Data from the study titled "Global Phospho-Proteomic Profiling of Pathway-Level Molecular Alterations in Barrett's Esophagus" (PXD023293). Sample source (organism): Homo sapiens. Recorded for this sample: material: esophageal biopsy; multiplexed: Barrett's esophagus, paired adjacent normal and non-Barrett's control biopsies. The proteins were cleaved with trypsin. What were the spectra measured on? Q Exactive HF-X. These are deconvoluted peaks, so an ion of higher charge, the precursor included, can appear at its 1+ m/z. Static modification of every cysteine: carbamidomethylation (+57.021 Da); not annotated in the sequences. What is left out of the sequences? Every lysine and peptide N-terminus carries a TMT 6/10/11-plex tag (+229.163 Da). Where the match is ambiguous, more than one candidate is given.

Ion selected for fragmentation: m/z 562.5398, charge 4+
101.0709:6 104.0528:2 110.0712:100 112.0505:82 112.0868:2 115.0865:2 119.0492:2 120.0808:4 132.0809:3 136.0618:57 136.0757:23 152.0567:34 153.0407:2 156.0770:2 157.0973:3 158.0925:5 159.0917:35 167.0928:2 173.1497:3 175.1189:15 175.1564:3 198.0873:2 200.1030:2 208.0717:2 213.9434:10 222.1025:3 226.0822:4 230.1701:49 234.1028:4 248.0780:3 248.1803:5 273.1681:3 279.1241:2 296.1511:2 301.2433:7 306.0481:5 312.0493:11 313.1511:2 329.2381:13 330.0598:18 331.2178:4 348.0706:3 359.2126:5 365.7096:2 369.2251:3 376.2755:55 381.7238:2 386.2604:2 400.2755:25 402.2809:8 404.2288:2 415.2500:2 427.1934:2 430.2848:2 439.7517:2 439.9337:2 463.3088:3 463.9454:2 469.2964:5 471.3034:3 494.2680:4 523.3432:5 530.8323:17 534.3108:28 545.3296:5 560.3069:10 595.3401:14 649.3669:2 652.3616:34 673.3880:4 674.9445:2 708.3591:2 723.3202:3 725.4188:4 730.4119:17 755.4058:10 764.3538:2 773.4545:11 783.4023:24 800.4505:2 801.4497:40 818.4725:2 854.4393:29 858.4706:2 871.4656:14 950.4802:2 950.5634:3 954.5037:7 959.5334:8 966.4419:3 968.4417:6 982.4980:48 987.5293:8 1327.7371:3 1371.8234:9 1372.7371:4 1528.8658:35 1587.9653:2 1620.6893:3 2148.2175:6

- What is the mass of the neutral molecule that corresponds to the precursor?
  Neutral mass = 4 × (m/z − 1.00728) = 2246.130 Da.

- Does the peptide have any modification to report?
  No, nothing to report.

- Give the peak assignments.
  376.2755 → y1
725.4188 → y3
359.2126 → b1
595.3401 → b3
652.3616 → b4
783.4023 → b5
854.4393 → b6
982.4980 → b7
545.3296 → y2-NH3
273.1681 → y2-NH3++
331.2178 → a1
430.2848 → a2
755.4058 → a5
954.5037 → a7
313.1511 → QPS internal
427.1934 → PSQN internal
101.0709 → immonium Q
104.0528 → immonium M
110.0712 → immonium H
136.0757 → immonium Y
159.0917 → immonium W
230.1701 → tag ion

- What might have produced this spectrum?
  - EVHGMAQPSQNNYWK (firm)